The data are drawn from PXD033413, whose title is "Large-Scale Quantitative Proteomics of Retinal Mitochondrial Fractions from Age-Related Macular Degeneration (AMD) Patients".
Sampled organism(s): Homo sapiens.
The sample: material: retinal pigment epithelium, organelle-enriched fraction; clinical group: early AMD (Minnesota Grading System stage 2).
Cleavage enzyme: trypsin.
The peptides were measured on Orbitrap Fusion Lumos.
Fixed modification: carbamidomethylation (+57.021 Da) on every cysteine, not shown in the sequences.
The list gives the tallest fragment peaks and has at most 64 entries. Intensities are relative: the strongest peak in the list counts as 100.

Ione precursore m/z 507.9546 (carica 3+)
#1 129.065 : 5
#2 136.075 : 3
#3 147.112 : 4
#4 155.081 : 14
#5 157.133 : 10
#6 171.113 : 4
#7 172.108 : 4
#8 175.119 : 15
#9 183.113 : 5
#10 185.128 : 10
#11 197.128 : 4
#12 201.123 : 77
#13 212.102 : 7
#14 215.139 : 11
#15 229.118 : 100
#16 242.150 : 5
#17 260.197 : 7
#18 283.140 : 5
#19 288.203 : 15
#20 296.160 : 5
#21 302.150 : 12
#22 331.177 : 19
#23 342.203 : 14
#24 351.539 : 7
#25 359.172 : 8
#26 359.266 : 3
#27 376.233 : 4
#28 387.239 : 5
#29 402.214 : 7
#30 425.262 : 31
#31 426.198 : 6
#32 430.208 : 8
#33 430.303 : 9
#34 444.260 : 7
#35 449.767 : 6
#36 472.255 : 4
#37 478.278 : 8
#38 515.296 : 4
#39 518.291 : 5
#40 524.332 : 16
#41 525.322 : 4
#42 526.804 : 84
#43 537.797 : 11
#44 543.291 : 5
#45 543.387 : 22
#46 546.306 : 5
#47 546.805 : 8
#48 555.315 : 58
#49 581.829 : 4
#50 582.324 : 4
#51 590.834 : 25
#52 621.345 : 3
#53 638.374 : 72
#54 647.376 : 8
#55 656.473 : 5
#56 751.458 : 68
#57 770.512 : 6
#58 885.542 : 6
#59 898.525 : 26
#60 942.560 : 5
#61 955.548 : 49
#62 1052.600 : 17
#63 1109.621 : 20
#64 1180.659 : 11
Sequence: VEIAGPGFINVHLR
Confidence: 99%
Mods: none
Elemental formula: C70H112N20O18
Theoretical neutral mass: 1520.8463 Da
Error: -2.9 ppm
Bond coverage: 12 of 13
Protein: Arginine--tRNA ligase, cytoplasmic (RARS1, P54136)
Protein positions: 154-167
Species: Homo sapiens
Neutral mass: 1520.842 Da
Order not fixed by the main ion series: V1-E2
Matched peaks: y1 = 175.119, y2 = 288.203, y3 = 425.262, y4 = 524.332, y5 = 638.374, y6 = 751.458, y6 2+ = 376.233, y7 = 898.525, y7 2+ = 449.767, y8 = 955.548, y8 2+ = 478.278, y9 = 1052.600, y9 2+ = 526.804, y10 = 1109.621, y10 2+ = 555.315, y11 = 1180.659, y11 2+ = 590.834, y12 2+ = 647.376, b2 = 229.118, b3 = 342.203, y5-NH3 = 621.345, y9-NH3 2+ = 518.291, y10-NH3 2+ = 546.805, y11-NH3 2+ = 582.324, a2 = 201.123, internal GP = 155.081, internal IA-CO = 157.133, internal IA = 185.128, internal GPG = 212.102, internal IAG = 242.150, internal AGPG = 283.140, internal PGF = 302.150, internal GPGF = 359.172
Probably co-isolated: AGDNILAVLK (2+), giving b2 = 129.065, y1 = 147.112, y2 = 260.197, y3 = 359.266, y4 = 430.303, y5 = 543.387, y6 = 656.473, y7 = 770.512, y8 = 885.542, y9 = 942.560